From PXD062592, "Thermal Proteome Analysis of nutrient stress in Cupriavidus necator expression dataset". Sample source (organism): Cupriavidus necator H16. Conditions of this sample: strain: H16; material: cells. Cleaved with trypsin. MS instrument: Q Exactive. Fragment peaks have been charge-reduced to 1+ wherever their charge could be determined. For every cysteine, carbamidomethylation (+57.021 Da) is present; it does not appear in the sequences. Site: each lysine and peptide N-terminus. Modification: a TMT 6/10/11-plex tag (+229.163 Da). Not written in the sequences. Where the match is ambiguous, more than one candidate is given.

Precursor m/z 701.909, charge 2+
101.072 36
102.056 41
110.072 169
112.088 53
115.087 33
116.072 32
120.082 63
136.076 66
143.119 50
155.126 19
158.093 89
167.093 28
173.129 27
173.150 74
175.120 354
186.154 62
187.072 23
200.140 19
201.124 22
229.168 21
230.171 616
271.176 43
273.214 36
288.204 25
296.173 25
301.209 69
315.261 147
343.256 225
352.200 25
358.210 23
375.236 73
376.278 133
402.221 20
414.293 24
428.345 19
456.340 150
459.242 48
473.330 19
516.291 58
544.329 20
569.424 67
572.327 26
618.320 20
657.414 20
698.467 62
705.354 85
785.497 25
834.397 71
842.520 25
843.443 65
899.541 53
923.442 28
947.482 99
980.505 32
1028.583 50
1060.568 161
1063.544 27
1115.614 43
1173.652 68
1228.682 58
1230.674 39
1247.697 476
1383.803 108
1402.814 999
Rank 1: LLIESGGESLR (very strong, 99%)
Modifications: only the fixed ones | Chemical formula: C58[13C]4H108N15[15N]O20 | Bonds covered: 10 of 10 | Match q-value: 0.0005 | Protein match: Poly(3-hydroxyalkanoate) polymerase subunit PhaC (phaC, P23608) | Species: Cupriavidus necator
Fragment ions:
101.072 36 ?
102.056 41 imm E
110.072 169 ?
112.088 53 imm R-NH3
115.087 33 ?
116.072 32 ?
120.082 63 ?
136.076 66 ?
143.119 50 ?
155.126 19 ?
158.093 89 y1-NH3
167.093 28 ?
173.129 27 ?
173.150 74 ?
175.120 354 y1
186.154 62 ?
187.072 23 ?
200.140 19 ?
201.124 22 ?
229.168 21 ?
230.171 616 cleaved tag
271.176 43 y2-NH3
273.214 36 ?
288.204 25 y2
296.173 25 ?
301.209 69 ?
315.261 147 a1
343.256 225 b1
352.200 25 ?
358.210 23 y3-NH3
375.236 73 y3
376.278 133 ?
402.221 20 ?
414.293 24 ?
428.345 19 a2
456.340 150 b2
459.242 48 ?
473.330 19 ?
516.291 58 ?
544.329 20 ?
569.424 67 b3
572.327 26 ?
618.320 20 y6
657.414 20 ?
698.467 62 b4
705.354 85 y7
785.497 25 b5
834.397 71 y8
842.520 25 b6
843.443 65 ?
899.541 53 b7
923.442 28 ?
947.482 99 y9
980.505 32 ?
1028.583 50 b8
1060.568 161 y10
1063.544 27 ?
1115.614 43 b9
1173.652 68 ?
1228.682 58 ?
1230.674 39 ?
1247.697 476 ?
1383.803 108 ?
1402.814 999 p